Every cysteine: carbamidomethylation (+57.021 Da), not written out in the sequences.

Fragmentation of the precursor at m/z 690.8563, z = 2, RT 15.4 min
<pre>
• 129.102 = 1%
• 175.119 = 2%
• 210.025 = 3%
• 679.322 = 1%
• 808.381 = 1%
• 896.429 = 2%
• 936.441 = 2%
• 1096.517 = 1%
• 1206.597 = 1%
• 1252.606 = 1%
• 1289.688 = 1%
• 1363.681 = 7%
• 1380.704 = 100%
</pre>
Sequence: KRAEGLVYCER
Posterior probability: 0.90
Modified residues: only the fixed ones
Monoisotopic mass: 1379.6980 Da
Precursor mass error: +0.1 ppm
Intensity explained: 87%
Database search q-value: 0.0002
Protein match: CBS domain containing protein (ACA1_077280, L8GM13)
Residues: 262-272
Species: Acanthamoeba castellanii
Order taken from the database: A3-E4, G5-E10
Explained peaks: y1 (175.12), y7 (896.43), y9 (1096.52), b10 (1206.60), y10 (1252.61), precursor (1380.70)

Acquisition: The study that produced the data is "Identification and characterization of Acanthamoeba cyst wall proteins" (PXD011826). The sample was prepared from Acanthamoeba castellanii str. Neff. Conditions of this sample: strain: Neff; material: purified mature cyst walls. Protease used: trypsin.